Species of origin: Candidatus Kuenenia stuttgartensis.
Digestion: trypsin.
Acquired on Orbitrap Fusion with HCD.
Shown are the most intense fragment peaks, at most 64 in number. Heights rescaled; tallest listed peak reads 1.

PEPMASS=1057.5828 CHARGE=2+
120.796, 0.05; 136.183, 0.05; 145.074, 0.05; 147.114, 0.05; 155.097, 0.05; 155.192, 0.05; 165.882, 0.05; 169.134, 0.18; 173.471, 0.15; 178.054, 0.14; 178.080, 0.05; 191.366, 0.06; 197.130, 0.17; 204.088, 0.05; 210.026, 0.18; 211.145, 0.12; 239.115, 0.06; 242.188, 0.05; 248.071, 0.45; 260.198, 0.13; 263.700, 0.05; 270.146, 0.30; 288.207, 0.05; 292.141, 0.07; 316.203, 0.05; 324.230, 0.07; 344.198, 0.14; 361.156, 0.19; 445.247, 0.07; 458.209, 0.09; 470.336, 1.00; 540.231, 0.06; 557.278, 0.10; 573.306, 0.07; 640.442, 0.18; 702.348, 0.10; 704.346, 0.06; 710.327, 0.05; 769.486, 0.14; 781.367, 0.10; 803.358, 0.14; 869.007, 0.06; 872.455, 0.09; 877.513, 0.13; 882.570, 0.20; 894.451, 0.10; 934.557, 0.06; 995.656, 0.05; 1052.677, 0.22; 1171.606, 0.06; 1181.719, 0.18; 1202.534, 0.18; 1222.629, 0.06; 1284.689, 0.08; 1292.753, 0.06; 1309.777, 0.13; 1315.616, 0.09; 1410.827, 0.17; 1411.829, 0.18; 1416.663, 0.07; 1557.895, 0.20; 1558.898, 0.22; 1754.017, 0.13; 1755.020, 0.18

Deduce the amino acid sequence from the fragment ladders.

Charge 2+ and m/z 1057.5828 put the neutral mass of the precursor at 2113.151 Da.

The y series goes from the C-terminus, and its starting value is water plus a proton (19.018):
y1 147.114: +128.096 = K
y2 260.198: +113.084 = L/I
y4 470.336: +210.138 = a gap that may be L/I + P (this step gives no order)
y6 640.442: +170.106 = a gap that may be A + V, or G + L/I (this step gives no order)
y7 769.486: +129.044 = E
y8 882.570: +113.084 = L/I
y9 995.656: +113.086 = L/I
y10 1052.677: +57.021 = G
y11 1181.719: +129.042 = E
y12 1309.777: +128.058 = Q
y13 1410.827: +101.050 = T
y14 1557.895: +147.068 = F
y16 1754.017: +196.122 = a gap that may be P + V (this step gives no order)
End of the y ladder to MH+: 360.14 = residues left unassigned

Here is the b series, read from the N-terminus and starting from a proton (1.007):
b2 248.071: +247.064 = a gap that may be C(+57.02) + S (this step gives no order)
b3 361.156: +113.085 = L/I
b4 458.209: +97.053 = P
b5 557.278: +99.069 = V
b6 704.346: +147.068 = F

Sequence with mass gaps: [247.064]LPVFTQEGLLE[170.106][210.138]LK. L is written for L/I.

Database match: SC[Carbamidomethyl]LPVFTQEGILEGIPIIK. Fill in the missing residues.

The gap of 247.064 is SC[Carbamidomethyl], calculated 247.063.
The gap of 170.106 is GI, calculated 170.106.
The gap of 210.138 is PI, calculated 210.137.
Its calculated mass is 2113.149 Da, and the precursor gives 2113.151.

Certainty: 99%
Fragment assignments: 147.114 -> y1, 169.134 -> PV-28 internal, 197.130 -> PV internal, 211.145 -> LP internal, 242.188 -> y2-18, 248.071 -> b2, 260.198 -> y2, 324.230 -> IPI internal, 344.198 -> PVF internal, 361.156 -> b3, 445.247 -> PVFT internal, 458.209 -> b4, 470.336 -> y4, 557.278 -> b5, 573.306 -> PVFTQ internal, 640.442 -> y6, 702.348 -> PVFTQE internal, 704.346 -> b6, 769.486 -> y7, 869.007 -> y16-17^2+, 877.513 -> y16^2+, 882.570 -> y8, 995.656 -> y9, 1052.677 -> y10, 1181.719 -> y11, 1292.753 -> y12-17, 1309.777 -> y12, 1410.827 -> y13, 1411.829 -> y13 isotope, 1557.895 -> y14, 1558.898 -> y14 isotope, 1754.017 -> y16, 1755.020 -> y16 isotope